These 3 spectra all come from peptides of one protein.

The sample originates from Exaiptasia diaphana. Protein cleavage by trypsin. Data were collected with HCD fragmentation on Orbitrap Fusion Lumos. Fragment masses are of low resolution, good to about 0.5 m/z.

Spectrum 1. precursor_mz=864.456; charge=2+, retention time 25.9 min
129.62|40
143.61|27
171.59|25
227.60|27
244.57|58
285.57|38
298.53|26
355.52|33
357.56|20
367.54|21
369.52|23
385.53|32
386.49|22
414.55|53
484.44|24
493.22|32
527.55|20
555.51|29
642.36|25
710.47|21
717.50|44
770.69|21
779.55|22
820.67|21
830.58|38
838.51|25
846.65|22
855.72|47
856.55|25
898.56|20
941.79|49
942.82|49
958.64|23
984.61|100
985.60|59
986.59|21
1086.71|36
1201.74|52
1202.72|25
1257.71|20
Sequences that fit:
1. AVNEIDKQLGFQHTK (very high)
Ions assigned:
129.62|40 = ?
143.61|27 = ?
171.59|25 = ?
227.60|27 = ?
244.57|58 = ?
285.57|38 = b3
298.53|26 = ?
355.52|33 = ?
357.56|20 = ?
367.54|21 = ?
369.52|23 = ?
385.53|32 = y3
386.49|22 = ?
414.55|53 = b4
484.44|24 = ?
493.22|32 = ?
527.55|20 = b5
555.51|29 = ?
642.36|25 = b6
710.47|21 = ?
717.50|44 = y6
770.69|21 = b7 or y13-H2O 2+
779.55|22 = y13 2+
820.67|21 = ?
830.58|38 = y7
838.51|25 = ?
846.65|22 = ?
855.72|47 = parent-H2O 2+
856.55|25 = ?
898.56|20 = b8
941.79|49 = ?
942.82|49 = ?
958.64|23 = y8
984.61|100 = ?
985.60|59 = ?
986.59|21 = ?
1086.71|36 = y9
1201.74|52 = y10
1202.72|25 = y10 isotope
1257.71|20 = ?

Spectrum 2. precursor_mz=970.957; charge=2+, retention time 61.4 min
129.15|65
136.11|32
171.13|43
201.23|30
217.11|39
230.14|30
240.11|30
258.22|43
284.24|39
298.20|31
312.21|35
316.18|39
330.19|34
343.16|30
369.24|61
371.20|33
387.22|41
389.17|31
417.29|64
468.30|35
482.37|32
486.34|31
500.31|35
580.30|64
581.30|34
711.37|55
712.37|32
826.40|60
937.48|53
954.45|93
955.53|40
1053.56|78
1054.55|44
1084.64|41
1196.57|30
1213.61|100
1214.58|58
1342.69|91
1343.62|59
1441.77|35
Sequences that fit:
1. LGLSEVEC(cam)VQDMYNGVK (very high)
Ions assigned:
129.15|65 = y1-H2O
136.11|32 = imm. Y
171.13|43 = b2
201.23|30 = ?
217.11|39 = ?
230.14|30 = ?
240.11|30 = ?
258.22|43 = ?
284.24|39 = b3
298.20|31 = ?
312.21|35 = ?
316.18|39 = ?
330.19|34 = ?
343.16|30 = ?
369.24|61 = ?
371.20|33 = b4
387.22|41 = ?
389.17|31 = ?
417.29|64 = y4
468.30|35 = ?
482.37|32 = b5-H2O
486.34|31 = ?
500.31|35 = b5
580.30|64 = y5
581.30|34 = ?
711.37|55 = y6
712.37|32 = y6 isotope
826.40|60 = y7
937.48|53 = ?
954.45|93 = y8
955.53|40 = y8 isotope
1053.56|78 = y9
1054.55|44 = y9 isotope
1084.64|41 = ?
1196.57|30 = y10-NH3
1213.61|100 = y10
1214.58|58 = y10 isotope
1342.69|91 = y11
1343.62|59 = y11 isotope
1441.77|35 = y12

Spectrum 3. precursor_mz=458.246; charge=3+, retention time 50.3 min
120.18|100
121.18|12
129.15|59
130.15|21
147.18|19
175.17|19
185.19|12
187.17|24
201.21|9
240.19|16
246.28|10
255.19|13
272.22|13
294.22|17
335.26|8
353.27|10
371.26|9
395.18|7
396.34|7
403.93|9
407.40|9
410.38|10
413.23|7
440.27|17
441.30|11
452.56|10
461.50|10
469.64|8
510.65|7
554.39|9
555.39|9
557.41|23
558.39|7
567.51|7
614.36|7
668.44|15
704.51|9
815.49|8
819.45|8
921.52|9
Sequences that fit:
1. (pyro)-QKLVDDHFLFK (very high)
Ions assigned:
120.18|100 = imm. F
121.18|12 = ?
129.15|59 = y1-H2O
130.15|21 = ?
147.18|19 = y1
175.17|19 = ?
185.19|12 = ?
187.17|24 = ?
201.21|9 = ?
240.19|16 = b2
246.28|10 = ?
255.19|13 = ?
272.22|13 = ?
294.22|17 = y2
335.26|8 = b3-H2O
353.27|10 = b3
371.26|9 = ?
395.18|7 = ?
396.34|7 = ?
403.93|9 = y6 2+
407.40|9 = y3
410.38|10 = b7 2+
413.23|7 = ?
440.27|17 = ?
441.30|11 = ?
452.56|10 = ?
461.50|10 = y7 2+
469.64|8 = ?
510.65|7 = y8 2+
554.39|9 = y4
555.39|9 = ?
557.41|23 = ?
558.39|7 = ?
567.51|7 = ?
614.36|7 = ?
668.44|15 = ?
704.51|9 = ?
815.49|8 = ?
819.45|8 = b7
921.52|9 = y7

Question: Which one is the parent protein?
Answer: Arginine kinase (A0A913WVJ4).

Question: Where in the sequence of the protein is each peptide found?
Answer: AVNEIDKQLGFQHTK (253-267), LGLSEVECVQDMYNGVK (337-353), QKLVDDHFLFK (535-545).

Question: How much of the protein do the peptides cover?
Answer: The peptides cover 43 of the 713 residues, i.e. 6%.